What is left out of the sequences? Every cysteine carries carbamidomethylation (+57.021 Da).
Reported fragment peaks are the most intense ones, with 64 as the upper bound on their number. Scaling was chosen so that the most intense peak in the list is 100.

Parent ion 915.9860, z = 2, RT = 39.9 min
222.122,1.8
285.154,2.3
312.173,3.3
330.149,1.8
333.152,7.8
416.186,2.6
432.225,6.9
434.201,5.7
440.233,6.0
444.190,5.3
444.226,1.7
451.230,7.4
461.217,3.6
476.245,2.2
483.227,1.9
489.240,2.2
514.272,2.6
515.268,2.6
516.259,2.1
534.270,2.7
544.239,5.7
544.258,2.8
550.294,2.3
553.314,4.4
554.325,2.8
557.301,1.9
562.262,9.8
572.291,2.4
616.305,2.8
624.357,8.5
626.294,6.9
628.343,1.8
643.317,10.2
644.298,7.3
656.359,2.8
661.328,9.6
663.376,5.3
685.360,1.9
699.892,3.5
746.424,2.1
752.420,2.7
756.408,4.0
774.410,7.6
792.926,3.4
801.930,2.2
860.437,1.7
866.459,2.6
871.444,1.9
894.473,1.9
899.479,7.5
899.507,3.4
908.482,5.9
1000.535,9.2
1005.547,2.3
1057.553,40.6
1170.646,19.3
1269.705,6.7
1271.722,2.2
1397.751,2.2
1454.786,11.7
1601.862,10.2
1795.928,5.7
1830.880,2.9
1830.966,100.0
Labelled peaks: 312.173 is y2; 440.233 is y3; 553.314 is y4; 624.357 is y5; 752.420 is y6; 899.479 is y7; 1000.535 is y8; 1057.553 is y9; 1170.646 is y10; 1269.705 is y11; 1397.751 is y12; 1454.786 is y13; 1601.862 is y14; 434.201 is b4; 562.262 is b5; 661.328 is b6; 774.410 is b7; 792.926 is y14-NH3++; 416.186 is b4-H2O; 544.258 is b5-H2O; 643.317 is b6-H2O; 644.298 is b6-NH3; 756.408 is b7-H2O; 534.270 is a5; 1830.966 is prec; 285.154 is internal GQV; 432.225 is internal FGQV; 461.217 is internal QFGQ
Proposed peptide: TQFGQVIGTFQALQHR (prob. 99%)
Modified residues: none
Elemental formula: C82H127N25O23
Monoisotopic mass: 1829.9537 Da
Precursor error: +2.1 ppm
Bond coverage: 13 of 15
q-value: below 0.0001
Source protein: Acyl-CoA dehydrogenase, short-chain specific (CCNA_02129, A0A0H3C889)
Residues whose order the peaks leave open: T1-Q2, H15-R16

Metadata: The sample analysed here came from Caulobacter vibrioides NA1000. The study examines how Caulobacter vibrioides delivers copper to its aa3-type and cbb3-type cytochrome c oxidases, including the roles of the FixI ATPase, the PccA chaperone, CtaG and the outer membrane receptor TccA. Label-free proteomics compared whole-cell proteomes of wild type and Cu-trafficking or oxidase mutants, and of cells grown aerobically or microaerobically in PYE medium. Washed cell pellets lysed by pressure disruption with 0.01% SDS; FASP with DTT/iodoacetamide and overnight trypsin digestion; nanoElute C18 25 cm nano-LC coupled to timsTOF Pro, DDA-PASEF, Mascot search. Conditions of this sample: strain: NA1000; material: whole cells. Proteolytic enzyme: trypsin. Instrument | timsTOF Pro.